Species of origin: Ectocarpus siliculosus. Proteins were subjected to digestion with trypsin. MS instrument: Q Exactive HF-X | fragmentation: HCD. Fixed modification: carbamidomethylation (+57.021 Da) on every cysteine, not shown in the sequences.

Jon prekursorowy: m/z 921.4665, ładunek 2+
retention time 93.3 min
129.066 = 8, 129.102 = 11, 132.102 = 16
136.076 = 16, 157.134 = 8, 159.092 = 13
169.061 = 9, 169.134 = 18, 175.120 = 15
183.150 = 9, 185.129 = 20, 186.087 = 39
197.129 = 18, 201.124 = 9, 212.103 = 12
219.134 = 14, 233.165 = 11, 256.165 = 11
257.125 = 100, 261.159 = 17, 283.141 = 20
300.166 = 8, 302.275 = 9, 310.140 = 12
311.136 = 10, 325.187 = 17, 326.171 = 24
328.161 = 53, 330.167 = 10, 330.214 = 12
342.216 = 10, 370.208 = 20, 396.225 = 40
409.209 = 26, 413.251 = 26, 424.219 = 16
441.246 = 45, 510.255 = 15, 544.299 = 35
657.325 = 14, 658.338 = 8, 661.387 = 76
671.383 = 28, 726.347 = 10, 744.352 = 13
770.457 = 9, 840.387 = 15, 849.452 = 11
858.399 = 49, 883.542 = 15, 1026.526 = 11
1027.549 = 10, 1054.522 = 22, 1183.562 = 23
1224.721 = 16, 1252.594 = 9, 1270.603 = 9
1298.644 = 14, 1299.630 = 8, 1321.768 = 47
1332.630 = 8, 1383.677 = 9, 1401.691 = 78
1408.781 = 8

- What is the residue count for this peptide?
  18 amino acid residues.

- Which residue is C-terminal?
  Leucine or isoleucine, i.e. L/I.

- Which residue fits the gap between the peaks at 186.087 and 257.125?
  The difference is 71.038, which corresponds to alanine (A), residue mass 71.037.

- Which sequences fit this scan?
  GQALAPPDVTFSNPVESL
Estimated confidence: secure
Other candidates: none

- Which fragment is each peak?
  132.102 y1, 169.061 b2-NH3, 186.087 b2, 201.124 y2-H2O, 219.134 y2, 256.165 internal ALA, 257.125 b3, 310.140 internal PPD, 326.171 internal PVE, 330.167 y3-H2O, 342.216 a4, 370.208 b4, 409.209 internal PPDV, 413.251 a5, 424.219 b5-NH3, 441.246 b5, 510.255 internal PPDVT, 544.299 y5, 657.325 internal PPDVTF, 658.338 y6, 849.452 b9, 1298.644 b13, 1383.677 y13-H2O, 1401.691 y13